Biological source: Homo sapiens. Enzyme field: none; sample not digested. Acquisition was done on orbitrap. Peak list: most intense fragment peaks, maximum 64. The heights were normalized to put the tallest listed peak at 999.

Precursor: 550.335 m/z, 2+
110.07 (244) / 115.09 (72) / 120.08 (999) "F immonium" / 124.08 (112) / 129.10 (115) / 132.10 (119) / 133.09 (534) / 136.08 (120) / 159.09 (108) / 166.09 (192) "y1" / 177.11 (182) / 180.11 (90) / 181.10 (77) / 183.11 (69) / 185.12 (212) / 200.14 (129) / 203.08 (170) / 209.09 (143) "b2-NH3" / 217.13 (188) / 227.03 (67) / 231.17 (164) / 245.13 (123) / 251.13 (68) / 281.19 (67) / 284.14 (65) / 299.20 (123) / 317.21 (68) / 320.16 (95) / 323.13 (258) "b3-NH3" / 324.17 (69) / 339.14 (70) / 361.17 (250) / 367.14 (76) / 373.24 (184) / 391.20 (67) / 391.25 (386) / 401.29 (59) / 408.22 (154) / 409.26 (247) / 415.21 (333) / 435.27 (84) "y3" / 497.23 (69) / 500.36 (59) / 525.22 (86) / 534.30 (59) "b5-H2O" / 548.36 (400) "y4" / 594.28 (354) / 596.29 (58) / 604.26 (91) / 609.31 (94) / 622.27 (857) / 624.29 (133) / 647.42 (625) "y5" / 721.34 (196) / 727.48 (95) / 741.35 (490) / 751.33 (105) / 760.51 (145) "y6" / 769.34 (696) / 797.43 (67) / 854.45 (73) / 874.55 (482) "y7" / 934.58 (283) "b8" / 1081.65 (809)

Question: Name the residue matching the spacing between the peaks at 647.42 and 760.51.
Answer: The spacing comes out at 113.09. That corresponds to leucine or isoleucine (L/I), residue mass 113.08.

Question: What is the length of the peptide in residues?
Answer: It has 9 residues.

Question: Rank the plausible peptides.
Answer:
1. QPNIVIIRF	confident

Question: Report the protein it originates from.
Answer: Centromere/kinetochore protein zw10 homolog (ZW10, O43264), residues 269 to 277.

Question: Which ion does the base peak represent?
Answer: m/z 120.08 is labelled F immonium, which refers to the immonium ion of phenylalanine.

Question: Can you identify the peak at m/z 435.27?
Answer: At m/z 435.27: y3, corresponding to the last 3 residues (IRF), charge 1+.

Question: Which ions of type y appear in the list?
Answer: y1, y3, y4, y5, y6 and y7.